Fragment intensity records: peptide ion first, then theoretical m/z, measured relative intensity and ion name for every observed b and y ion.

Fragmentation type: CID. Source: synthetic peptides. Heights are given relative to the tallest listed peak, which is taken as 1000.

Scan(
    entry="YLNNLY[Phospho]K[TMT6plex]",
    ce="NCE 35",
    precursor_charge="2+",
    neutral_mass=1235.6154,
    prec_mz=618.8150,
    mz=np.array([277.155,376.276,391.198,423.720,480.741,505.241,537.283,619.305,732.389,846.432,861.354,960.475,1073.559]),
    intensity=np.array([140,1000,200,40,540,360,170,10,570,460,120,130,80]),
    label=["b2","y1","b3","y4++","y5++","b4","y6++","y2","y3","y4","b6","y5","y6"]
)

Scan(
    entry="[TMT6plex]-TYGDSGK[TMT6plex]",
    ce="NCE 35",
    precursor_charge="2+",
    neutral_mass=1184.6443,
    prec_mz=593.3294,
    mz=np.array([331.218,376.276,433.297,494.281,520.329,551.303,635.356,666.330,692.378,753.362,810.383,855.441]),
    intensity=np.array([150,70,100,130,1000,80,60,990,240,60,40,280]),
    label=["b1","y1","y2","b2","y3","b3","y4","b4","y5","b5","b6","y6"]
)

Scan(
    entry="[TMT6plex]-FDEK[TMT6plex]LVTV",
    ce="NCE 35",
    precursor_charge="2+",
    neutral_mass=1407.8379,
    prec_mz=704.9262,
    mz=np.array([377.239,489.787,492.266,546.329,595.863,621.308,646.387,788.544,917.587,1032.614,1091.650,1190.719]),
    intensity=np.array([40,120,240,470,1000,70,360,60,180,60,10,10]),
    label=["b1","b4++","b2","b5++","b6++","b3","b7++","y5","y6","y7","b5","b6"]
)

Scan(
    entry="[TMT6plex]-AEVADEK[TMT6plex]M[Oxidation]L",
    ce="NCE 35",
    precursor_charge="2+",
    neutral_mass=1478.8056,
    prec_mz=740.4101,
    mz=np.array([301.207,430.250,529.318,600.355,601.345,636.395,674.863,715.382,765.438,844.425,880.465,951.502,1050.570,1179.613]),
    intensity=np.array([111,333,222,167,556,111,167,1000,500,222,111,167,167,56]),
    label=["b1","b2","b3","b4","b7++","y3","b8++","b5","y4","b6","y5","y6","y7","y8"]
)

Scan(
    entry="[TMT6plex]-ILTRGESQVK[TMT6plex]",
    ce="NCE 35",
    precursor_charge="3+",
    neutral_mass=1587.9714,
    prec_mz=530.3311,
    mz=np.array([188.642,343.254,345.721,357.247,376.276,450.279,456.338,475.344,493.795,516.804,557.386,567.327,603.403,607.359,623.869,690.435,876.499,1213.710]),
    intensity=np.array([32,290,32,194,936,613,161,613,161,161,355,161,226,226,1000,419,194,32]),
    label=["y1++","b1","y4++","b4++","y1","b6++","b2","y2","b7++","y7++","b3","y8++","y3","b9++","y9++","y4","y6","b9"]
)

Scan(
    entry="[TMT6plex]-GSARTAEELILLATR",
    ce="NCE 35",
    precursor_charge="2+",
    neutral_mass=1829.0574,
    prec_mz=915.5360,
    mz=np.array([287.192,347.204,374.224,445.261,451.748,460.288,516.270,529.316,572.812,573.372,601.362,615.359,629.354,685.896,686.456,693.409,702.410,728.928,742.438,772.444,773.447,777.956,799.540,828.480,902.489,928.583,1031.532,1057.625,1128.662,1144.616,1229.710,1257.700,1370.784,1456.848,1483.868,1554.905,1655.953]),
    intensity=np.array([21,32,54,54,54,65,258,11,323,226,108,151,602,1000,495,32,32,140,709,75,129,484,441,247,194,376,365,65,269,161,409,204,183,32,140,86,194]),
    label=["b1","y3","b2","b3","b7++","y4","b8++","y9++","b9++","y5","b4","y11++","b10++","b11++","y6","y12++","b5","y13++","b12++","y14++","b6","b13++","y7","b14++","b7","y8","b8","y9","y10","b9","y11","b10","b11","y13","b12","b13","b14"]
)

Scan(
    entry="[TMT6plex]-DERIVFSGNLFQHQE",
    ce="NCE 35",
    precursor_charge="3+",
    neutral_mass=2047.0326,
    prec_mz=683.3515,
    mz=np.array([276.119,315.674,345.197,413.178,421.750,474.240,486.730,495.285,530.246,538.801,541.237,567.311,603.781,624.333,630.341,653.315,709.857,743.425,754.409,787.907,801.389,818.438,842.493,852.429,886.968,915.432,1059.485]),
    intensity=np.array([23,23,171,80,11,34,11,23,23,68,23,23,11,318,34,57,11,11,318,34,23,1000,11,171,375,11,11]),
    label=["y2","b3++","b1","y3","b5++","b2","y8++","b6++","y9++","b7++","y4","b8++","y10++","b9++","b3","y11++","y12++","b4","b11++","y13++","y6","b12++","b5","y14++","b13++","y7","y9"]
)

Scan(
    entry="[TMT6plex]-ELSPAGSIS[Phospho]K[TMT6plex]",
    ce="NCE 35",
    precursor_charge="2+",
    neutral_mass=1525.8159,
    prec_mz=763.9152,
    mz=np.array([359.213,376.276,400.709,472.297,484.754,528.270,543.274,559.329,584.812,656.358,727.419,743.390,784.440,800.412,871.449,968.502,984.556,1055.534,1151.555,1168.618]),
    intensity=np.array([320,990,50,720,40,20,140,1000,50,220,370,320,170,150,590,450,230,260,180,160]),
    label=["b1","y1","y5++","b2","y7++","y8++","y2","b3","y9++","y3","b5","y4","b6","y5","y6","y7","b8","y8","b9","y9"]
)

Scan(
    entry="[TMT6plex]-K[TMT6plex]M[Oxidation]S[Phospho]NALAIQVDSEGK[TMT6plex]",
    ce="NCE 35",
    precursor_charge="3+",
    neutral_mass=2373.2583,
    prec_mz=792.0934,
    mz=np.array([294.218,367.735,376.276,432.237,433.297,451.235,496.267,508.256,543.775,552.809,562.340,587.428,588.327,600.317,635.835,644.869,649.372,680.388,692.377,734.464,756.406,764.399,805.941,863.467,906.970,971.492,991.526,1000.002,1015.505,1086.542,1104.610,1175.647,1199.626,1270.663,1288.731,1359.768,1383.747,1473.811]),
    intensity=np.array([10,10,100,30,350,30,20,30,260,30,130,170,20,580,680,40,560,20,740,70,970,780,260,1000,60,230,400,50,20,40,270,320,30,20,80,30,20,40]),
    label=["b1++","b2++","y1","y6++","y2","b3++","y7++","b4++","b5++","y8++","y3","b1","y9++","b6++","b7++","y10++","y4","y11++","b8++","b2","b9++","y5","b10++","y6","b12++","b13++","y7","b14++","b4","b5","y8","y9","b6","b7","y10","y11","b8","y12"]
)

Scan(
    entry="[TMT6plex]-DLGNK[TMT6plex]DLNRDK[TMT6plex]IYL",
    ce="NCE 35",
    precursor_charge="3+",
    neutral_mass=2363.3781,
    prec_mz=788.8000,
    mz=np.array([345.197,458.281,515.303,518.821,551.319,575.843,607.861,629.346,632.385,664.882,689.898,742.933,765.507,800.446,868.527,880.534,925.549,954.059,986.604,1010.601,1035.617,1101.630,1263.762,1328.757]),
    intensity=np.array([170,43,128,43,192,192,43,85,1000,43,85,192,617,553,64,128,21,213,43,575,21,702,106,21]),
    label=["b1","b2","b3","y6++","b6++","y7++","b7++","b4","y8++","b8++","y9++","b9++","y4","b10++","y10++","y5","y11++","y12++","b5","y13++","b12++","b6","y8","b8"]
)

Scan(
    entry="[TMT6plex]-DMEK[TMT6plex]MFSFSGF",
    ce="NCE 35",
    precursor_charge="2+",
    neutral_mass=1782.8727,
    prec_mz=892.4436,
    mz=np.array([310.140,345.197,457.208,476.238,544.240,547.293,590.307,605.280,620.827,654.828,664.343,691.309,720.349,737.877,781.393,809.904,822.349,962.538,1093.579,1179.607,1240.647,1308.650,1327.679,1439.690,1474.747]),
    intensity=np.array([13,250,26,26,26,263,26,158,579,66,790,39,13,684,934,1000,79,92,132,184,118,53,53,145,26]),
    label=["y3","b1","y4","b2","y5","b5++","y8++","b3","b6++","y9++","b7++","y6","y10++","b8++","b9++","b10++","y7","b4","b5","y8","b6","y9","b7","y10","b8"]
)